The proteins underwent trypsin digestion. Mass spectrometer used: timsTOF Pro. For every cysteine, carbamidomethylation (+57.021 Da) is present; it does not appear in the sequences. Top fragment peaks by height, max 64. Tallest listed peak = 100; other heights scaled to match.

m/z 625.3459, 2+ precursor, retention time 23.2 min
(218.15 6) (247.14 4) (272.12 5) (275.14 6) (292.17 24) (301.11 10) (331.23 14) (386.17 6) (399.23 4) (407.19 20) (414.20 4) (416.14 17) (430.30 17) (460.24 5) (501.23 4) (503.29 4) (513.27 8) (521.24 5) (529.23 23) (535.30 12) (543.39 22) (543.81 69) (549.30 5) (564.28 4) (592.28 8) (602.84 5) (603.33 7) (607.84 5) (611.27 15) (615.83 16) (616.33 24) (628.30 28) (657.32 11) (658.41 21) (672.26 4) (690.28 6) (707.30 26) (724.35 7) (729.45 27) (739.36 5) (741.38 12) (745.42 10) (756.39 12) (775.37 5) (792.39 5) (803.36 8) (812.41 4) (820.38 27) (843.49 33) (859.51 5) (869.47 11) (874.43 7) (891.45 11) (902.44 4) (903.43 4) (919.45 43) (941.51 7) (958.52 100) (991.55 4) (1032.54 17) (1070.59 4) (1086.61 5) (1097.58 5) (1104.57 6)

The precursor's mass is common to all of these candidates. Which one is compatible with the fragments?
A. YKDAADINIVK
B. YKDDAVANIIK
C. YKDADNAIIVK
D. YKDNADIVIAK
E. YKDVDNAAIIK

D. Compare the matched b and y ions: 7 for A, 6 for B, 8 for C, 19 for D and 6 for E.

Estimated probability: 99%
Annotated peaks:
218.15	y(2)
331.23	y(3)
430.30	y(4)
543.39	y(5)
658.41	y(6)
729.45	y(7)
843.49	y(8)
958.52	y(9)
1086.61	y(10)
543.81	y(10)²⁺
292.17	b(2)
407.19	b(3)
521.24	b(4)
592.28	b(5)
707.30	b(6)
820.38	b(7)
919.45	b(8)
460.24	b(8)²⁺
1032.54	b(9)
941.51	y(9)-NH3
535.30	y(10)-NH3²⁺
275.14	b(2)-NH3
690.28	b(6)-NH3
803.36	b(7)-NH3
564.28	a(5)
792.39	a(7)
616.33	parent-H2O²⁺
301.11	int DNA
414.20	int NADI
416.14	int DNAD